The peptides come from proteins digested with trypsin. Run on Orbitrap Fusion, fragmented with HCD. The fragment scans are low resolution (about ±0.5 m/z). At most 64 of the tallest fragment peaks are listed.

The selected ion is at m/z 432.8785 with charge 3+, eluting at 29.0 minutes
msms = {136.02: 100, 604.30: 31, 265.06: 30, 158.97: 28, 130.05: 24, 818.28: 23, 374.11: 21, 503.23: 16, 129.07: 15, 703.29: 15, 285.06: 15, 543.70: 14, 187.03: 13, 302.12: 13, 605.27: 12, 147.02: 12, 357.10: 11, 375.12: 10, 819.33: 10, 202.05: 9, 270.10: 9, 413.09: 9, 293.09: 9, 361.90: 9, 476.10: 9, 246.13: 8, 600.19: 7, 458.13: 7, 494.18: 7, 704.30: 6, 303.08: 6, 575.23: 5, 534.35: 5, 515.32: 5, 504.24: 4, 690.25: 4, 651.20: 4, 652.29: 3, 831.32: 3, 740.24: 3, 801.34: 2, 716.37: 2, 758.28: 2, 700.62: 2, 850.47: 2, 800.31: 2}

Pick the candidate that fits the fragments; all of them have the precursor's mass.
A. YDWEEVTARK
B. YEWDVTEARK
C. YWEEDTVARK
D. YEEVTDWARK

YEWDVTEARK, candidate B. Matching the b and y ions to the spectrum gives 4 for A, 8 for B, 4 for C and 5 for D.

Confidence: secure
Peak identities: y1 (147.02), y3 (374.11), y4 (503.23), y5 (604.30), y5(3+) (202.05), y6 (703.29), y7 (818.28), b2 (293.09), y1-18 (129.07), y1-17 (130.05), y2-18 (285.06), y3-17 (357.10), y7-18 (800.31), y7-17 (801.34), a2 (265.06), immonium Y (136.02), immonium W (158.97), y4 13C (504.24), y5 13C (605.27), y6 13C (704.30), y7 13C (819.33)